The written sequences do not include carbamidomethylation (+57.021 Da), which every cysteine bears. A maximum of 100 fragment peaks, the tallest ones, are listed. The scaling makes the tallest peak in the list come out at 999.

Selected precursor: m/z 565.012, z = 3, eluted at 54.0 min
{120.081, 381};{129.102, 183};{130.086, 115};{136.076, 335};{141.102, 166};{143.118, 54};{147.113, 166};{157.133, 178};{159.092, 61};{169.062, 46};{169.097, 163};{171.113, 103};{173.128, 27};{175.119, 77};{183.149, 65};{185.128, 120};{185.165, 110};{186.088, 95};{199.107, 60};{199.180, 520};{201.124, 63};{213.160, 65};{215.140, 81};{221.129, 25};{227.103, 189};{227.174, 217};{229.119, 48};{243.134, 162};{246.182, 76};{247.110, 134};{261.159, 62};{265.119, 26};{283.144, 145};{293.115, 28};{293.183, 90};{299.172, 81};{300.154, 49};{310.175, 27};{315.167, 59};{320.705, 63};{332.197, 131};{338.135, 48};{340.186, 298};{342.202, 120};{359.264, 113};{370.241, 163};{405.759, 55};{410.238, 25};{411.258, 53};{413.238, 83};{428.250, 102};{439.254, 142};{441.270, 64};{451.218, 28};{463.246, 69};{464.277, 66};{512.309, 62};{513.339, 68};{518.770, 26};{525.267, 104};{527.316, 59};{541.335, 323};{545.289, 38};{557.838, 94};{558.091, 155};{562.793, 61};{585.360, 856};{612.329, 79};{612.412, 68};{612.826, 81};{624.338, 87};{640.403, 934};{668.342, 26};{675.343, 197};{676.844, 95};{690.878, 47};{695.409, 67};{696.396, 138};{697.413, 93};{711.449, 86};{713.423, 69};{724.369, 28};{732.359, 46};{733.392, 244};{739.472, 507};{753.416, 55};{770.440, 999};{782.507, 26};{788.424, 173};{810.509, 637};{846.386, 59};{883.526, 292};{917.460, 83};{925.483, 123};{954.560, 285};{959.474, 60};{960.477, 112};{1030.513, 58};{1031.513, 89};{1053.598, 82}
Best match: KADILVVAIGQPELVK (very strong, 99%)
Mods: none
Elemental formula: C78H137N19O22
Calculated mass: 1692.0186 Da
Share of listed intensity explained: 67%
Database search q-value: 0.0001
Observed mass: 1692.014 Da
Order not fixed by the main ion series: K1-D3, P12-E13
Annotated peaks: y7 (770.44), b6 (640.40), y5 (585.36), b8 (810.51), internal-IL-CO (199.18), b7 (739.47), b5 (541.34), internal-PEL (340.19), y8 (883.53), y9 (954.56), internal-IL (227.17), internal-PE (227.10), y1-H2O (129.10), internal-AI-CO (157.13), y1 (147.11), b7++ (370.24), internal-EL (243.13), internal-PELV (439.25), y6-NH3 (696.40), internal-DIL (342.20), internal-AI (185.13), y1-NH3 (130.09), y3 (359.26), internal-LV-CO (185.17), internal-VA (171.11), b4 (428.25), internal-GQ (186.09), y5++ (293.18), internal-ADIL (413.24), internal-IGQ (299.17), internal-EL-CO (215.14), y2 (246.18), y6 (713.42), a6 (612.41), a5 (513.34), y6-H2O (695.41), internal-LV (213.16), internal-DILV (441.27), b6++ (320.71), internal-DI-CO (201.12), internal-PE-CO (199.11), y10++ (527.32), b3 (315.17), b8++ (405.76), y7-NH3 (753.42), internal-VA-CO (143.12), internal-ADI (300.15), internal-DI (229.12), b4-H2O (410.24)

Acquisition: The sample originates from Psylliodes chrysocephalus. Sample details: material: whole body, adult females (pool of 4). Cleaved with trypsin. Measured on Q Exactive (HCD).